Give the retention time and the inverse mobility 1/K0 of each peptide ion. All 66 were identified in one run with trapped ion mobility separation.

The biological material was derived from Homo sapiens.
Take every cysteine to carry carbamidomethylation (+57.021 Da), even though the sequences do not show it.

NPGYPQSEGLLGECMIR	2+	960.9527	67.7	1.125
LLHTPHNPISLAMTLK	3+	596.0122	62.9	0.869
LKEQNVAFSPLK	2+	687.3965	36.5	1.019
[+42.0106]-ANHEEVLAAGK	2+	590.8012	11.5	0.953
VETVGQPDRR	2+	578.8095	6.6	0.900
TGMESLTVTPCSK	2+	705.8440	38.0	0.975
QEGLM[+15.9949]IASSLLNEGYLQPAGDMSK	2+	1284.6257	84.8	1.348
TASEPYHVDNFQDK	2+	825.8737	26.2	1.034
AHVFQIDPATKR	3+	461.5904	19.7	0.776
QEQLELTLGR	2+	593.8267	50.2	0.890
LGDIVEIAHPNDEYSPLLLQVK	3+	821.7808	81.5	0.987
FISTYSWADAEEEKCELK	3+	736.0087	61.6	0.968
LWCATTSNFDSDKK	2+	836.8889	33.0	1.076
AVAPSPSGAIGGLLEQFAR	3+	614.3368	88.6	0.955
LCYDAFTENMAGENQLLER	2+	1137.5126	76.5	1.239
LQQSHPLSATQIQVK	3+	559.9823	29.5	0.896
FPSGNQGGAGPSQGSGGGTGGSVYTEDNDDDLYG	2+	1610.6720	60.0	1.403
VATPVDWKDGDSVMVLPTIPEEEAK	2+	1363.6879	79.5	1.472
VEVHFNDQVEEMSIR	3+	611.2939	58.3	0.835
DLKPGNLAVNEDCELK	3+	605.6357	46.7	0.829
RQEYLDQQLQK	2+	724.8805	18.9	0.984
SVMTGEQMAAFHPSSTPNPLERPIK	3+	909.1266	61.4	1.052
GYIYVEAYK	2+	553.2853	42.9	0.879
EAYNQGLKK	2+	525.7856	6.4	0.866
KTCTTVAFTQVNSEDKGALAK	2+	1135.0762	31.8	1.412
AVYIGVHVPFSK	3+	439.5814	61.1	0.787
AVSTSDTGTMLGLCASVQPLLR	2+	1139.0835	82.9	1.255
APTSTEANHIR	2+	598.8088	6.7	0.937
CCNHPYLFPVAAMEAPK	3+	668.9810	66.9	0.926
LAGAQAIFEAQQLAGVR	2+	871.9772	78.5	1.110
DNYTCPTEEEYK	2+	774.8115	25.5	1.006
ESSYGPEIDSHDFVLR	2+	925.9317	62.1	1.110
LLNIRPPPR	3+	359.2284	29.6	0.741
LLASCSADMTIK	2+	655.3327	41.1	0.957
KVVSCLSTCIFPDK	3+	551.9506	51.3	0.816
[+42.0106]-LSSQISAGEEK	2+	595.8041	23.4	0.910
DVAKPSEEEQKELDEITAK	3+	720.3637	44.3	0.883
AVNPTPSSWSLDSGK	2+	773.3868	47.8	1.042
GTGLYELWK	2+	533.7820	65.9	0.856
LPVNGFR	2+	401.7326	28.7	0.770
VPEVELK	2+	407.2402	26.5	0.759
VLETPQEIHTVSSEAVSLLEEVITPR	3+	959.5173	95.2	1.094
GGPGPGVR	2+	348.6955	5.7	0.693
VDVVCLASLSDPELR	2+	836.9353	78.4	1.056
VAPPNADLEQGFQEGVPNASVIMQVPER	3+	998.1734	82.7	1.036
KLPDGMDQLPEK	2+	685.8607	36.0	0.956
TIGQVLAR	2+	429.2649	25.1	0.793
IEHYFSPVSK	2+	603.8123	24.7	0.916
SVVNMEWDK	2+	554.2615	45.0	0.864
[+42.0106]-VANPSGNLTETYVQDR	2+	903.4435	53.2	1.090
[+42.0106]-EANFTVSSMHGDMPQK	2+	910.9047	46.7	1.134
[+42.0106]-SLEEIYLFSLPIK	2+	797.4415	93.9	1.059
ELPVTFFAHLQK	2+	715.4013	72.6	1.035
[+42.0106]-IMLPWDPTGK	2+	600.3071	88.7	0.876
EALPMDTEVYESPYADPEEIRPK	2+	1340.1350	69.0	1.372
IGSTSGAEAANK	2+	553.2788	6.1	0.866
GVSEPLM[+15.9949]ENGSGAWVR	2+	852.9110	49.0	1.057
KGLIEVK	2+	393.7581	12.0	0.770
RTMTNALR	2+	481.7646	7.2	0.828
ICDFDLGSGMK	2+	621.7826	52.9	0.922
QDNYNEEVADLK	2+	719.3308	35.2	0.979
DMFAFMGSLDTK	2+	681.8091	85.6	0.948
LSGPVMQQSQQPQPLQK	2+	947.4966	37.8	1.124
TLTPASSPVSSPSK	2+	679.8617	24.0	0.975
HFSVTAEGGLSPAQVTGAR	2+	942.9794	49.0	1.124
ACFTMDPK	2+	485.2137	24.1	0.832